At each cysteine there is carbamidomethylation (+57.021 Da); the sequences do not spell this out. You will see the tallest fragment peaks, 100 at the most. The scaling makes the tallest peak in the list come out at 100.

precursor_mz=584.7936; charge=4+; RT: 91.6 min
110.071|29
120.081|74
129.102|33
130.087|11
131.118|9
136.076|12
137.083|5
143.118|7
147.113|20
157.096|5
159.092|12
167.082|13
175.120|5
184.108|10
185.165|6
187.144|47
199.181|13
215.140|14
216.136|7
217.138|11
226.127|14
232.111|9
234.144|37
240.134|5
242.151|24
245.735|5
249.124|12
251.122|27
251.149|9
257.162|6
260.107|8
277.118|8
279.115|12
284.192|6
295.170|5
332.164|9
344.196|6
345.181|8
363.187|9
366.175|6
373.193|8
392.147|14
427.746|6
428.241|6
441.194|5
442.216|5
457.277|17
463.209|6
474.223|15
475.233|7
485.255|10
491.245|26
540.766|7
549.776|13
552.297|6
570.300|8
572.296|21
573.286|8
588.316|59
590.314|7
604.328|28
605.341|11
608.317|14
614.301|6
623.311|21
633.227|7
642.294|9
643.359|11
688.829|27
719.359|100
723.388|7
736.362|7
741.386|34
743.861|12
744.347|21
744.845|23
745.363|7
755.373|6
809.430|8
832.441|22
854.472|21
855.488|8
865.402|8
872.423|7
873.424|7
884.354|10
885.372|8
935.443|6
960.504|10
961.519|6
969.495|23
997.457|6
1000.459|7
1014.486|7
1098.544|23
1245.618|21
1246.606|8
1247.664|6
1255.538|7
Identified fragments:
- y1, 147.113
- y2, 234.144
- y3, 363.187
- y4, 491.245
- y5, 604.328
- y6, 741.386
- y7, 854.472
- y7++, 427.746
- y8, 969.495
- y8++, 485.255
- y9, 1098.544
- y9++, 549.776
- y10, 1245.618
- y10++, 623.311
- y11++, 688.829
- b2, 257.162
- b3, 344.196
- b4, 457.277
- b5, 588.316
- b6, 719.359
- b7, 832.441
- b8, 960.504
- y1-H2O, 129.102
- y1-NH3, 130.087
- y2-H2O, 216.136
- y3-H2O, 345.181
- y4-NH3, 474.223
- y6-H2O, 723.388
- y9-H2O++, 540.766
- y10-H2O++, 614.301
- y12-H2O++, 743.861
- y12-NH3++, 744.347
- b2-NH3, 240.134
- b2-H2O++, 120.081
- b5-H2O, 570.300
- internal QM-CO, 232.111
- internal LQ, 242.151
- internal FE-CO, 249.124
- internal MF-CO, 251.122
- internal LH, 251.149
- internal QM, 260.107
- internal FE, 277.118
- internal MF, 279.115
- internal SLM, 332.164
- internal DLH, 366.175
- internal MLQ, 373.193
- internal FED, 392.147
- imm(H), 110.071
- y12-NH3++ isotope, 744.845
Candidates:
1. KQSLMMLQMFEDLHIQESK | 0.99
Modifications: none
Chemical formula: C101H166N26O31S3
Calculated monoisotopic mass: 2335.1374 Da
Intensity explained: 68%
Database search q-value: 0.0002
Protein: Multimerin-1 (MMRN1, Q13201)
Protein positions: 555-573
Organism: Homo sapiens
Neutral mass: 2335.145 Da
Stretches of unproven order: K1-Q2

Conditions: Organism: Homo sapiens. The sample: material: hemodialysis membrane eluate; clinical group: end stage renal disease; treatment: hemodialysis; extract: chaotropic buffer elution; time: day 5; method: Orbitrap Exploris 480 with FAIMS. Proteolytic enzyme: trypsin. Dissociation method: HCD.